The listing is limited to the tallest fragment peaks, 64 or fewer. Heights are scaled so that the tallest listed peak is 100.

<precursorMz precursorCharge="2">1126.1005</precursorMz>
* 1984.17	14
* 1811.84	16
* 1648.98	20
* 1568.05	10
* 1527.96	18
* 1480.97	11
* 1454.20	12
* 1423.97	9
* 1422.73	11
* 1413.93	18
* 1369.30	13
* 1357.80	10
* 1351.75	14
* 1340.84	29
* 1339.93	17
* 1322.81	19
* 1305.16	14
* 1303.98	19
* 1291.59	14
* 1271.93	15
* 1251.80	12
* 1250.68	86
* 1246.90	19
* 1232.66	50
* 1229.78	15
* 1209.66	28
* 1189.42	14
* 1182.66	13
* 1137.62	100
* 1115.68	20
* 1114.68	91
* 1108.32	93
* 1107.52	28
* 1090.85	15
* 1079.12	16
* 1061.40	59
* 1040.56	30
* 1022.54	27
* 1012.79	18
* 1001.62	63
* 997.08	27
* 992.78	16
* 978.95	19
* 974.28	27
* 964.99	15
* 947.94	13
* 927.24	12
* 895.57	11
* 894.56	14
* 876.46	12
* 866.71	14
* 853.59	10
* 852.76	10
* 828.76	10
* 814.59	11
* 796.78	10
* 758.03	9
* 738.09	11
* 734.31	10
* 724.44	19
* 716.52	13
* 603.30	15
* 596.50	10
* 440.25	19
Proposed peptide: EER[Label:13C(6)15N(4)]EAVGIQDLPSTLYTALK[Label:13C(6)15N(2)]
Probability correct: 0.99
Modifications: a heavy SILAC label on R3 and a heavy SILAC label on K20
Formula: C86[13C]12H161N19[15N]6O34
Precursor error: +0.1 ppm
Precursor neutral mass: 2250.186 Da
Stretches of unproven order: R3-V6, G7-I8, P12-T14, T17-A18, L19-K20
Peak annotations: 440.25 y4, 603.30 y5, 716.52 y6, 724.44 b6, 876.46 b8-18, 894.56 b8, 992.78 b18^2, 997.08 y18^2, 1001.62 y9, 1022.54 b9, 1061.40 y19^2, 1114.68 y10, 1115.68 y10 iso1, 1137.62 b10, 1229.78 y11, 1232.66 b11-18, 1250.68 b11, 1251.80 b11 iso1, 1357.80 y12, 1527.96 y14, 1648.98 b15, 1811.84 b16, 1984.17 b18

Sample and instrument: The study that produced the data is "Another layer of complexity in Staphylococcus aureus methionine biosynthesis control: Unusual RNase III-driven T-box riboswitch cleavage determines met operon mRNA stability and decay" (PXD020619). Biological source: Staphylococcus aureus subsp. aureus str. Newman. The sample: strain: Newman; material: cells; medium: chemically defined medium without methionine; treatment: methionine addition after methionine deprivation; dose: 10 mM methionine. The proteins were cleaved with trypsin. Low-resolution MS/MS; allow 0.5 m/z on fragment masses.